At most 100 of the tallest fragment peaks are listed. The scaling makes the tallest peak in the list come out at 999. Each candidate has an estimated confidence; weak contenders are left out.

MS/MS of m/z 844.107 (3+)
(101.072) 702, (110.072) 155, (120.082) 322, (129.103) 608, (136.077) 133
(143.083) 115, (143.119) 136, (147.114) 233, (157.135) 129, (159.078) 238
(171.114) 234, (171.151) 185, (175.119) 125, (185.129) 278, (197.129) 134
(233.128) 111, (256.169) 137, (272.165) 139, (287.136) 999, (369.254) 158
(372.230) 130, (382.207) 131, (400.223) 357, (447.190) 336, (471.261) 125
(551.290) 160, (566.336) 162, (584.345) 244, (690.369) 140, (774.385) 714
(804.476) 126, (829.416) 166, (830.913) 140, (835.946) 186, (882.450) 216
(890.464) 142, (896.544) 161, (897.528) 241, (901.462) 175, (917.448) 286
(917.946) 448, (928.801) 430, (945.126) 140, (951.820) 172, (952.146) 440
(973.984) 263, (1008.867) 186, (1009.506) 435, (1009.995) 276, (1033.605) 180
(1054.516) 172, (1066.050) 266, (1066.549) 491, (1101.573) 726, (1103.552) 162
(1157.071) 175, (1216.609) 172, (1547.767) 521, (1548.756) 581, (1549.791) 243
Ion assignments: 101.072 is imm. Q, 120.082 is imm. F, 129.103 is y1-18, 147.114 is y1, 157.135 is internal-LA-28, 159.078 is b2, 185.129 is internal-LA, 256.169 is internal-ALA, 287.136 is b3, 369.254 is internal-LALA, 382.207 is b4-18, 400.223 is b4, 447.190 is internal-PSFD, 471.261 is internal-LDKN, 551.290 is y9^2, 566.336 is b6-18, 584.345 is b6, 690.369 is y5, 774.385 is y13^2, 829.416 is y14-18^2, 890.464 is y7, 917.448 is y16^2, 917.946 is y16^2 M+1, 973.984 is y17^2, 1009.506 is y18^2, 1066.050 is y19^2, 1066.549 is y19^2 M+1, 1101.573 is y9, 1216.609 is y10, 1547.767 is y13
Ranked matches:
- TGQILALASQPSFDPNSLDKNWK (0.99)
Monoisotopic mass: 2529.2864 Da | Bond coverage: 12 of 22 | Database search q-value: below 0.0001 | From protein: Penicillin binding protein transpeptidase domain (DEACI_0086, A0A8S0WKL6) | Protein's organism: Acididesulfobacillus acetoxydans | Neutral mass: 2529.299 Da

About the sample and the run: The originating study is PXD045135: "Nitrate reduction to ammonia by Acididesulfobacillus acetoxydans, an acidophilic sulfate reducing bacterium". Sample species: Acididesulfobacillus acetoxydans. Sample conditions: strain: DSM 29876; material: cells; medium: anoxic basal medium with glycerol and yeast extract; time: mid-exponential phase; treatment: nitrate as electron acceptor (20 mM nitrate). The peptides come from proteins digested with trypsin. Setup: Orbitrap Exploris 480, HCD.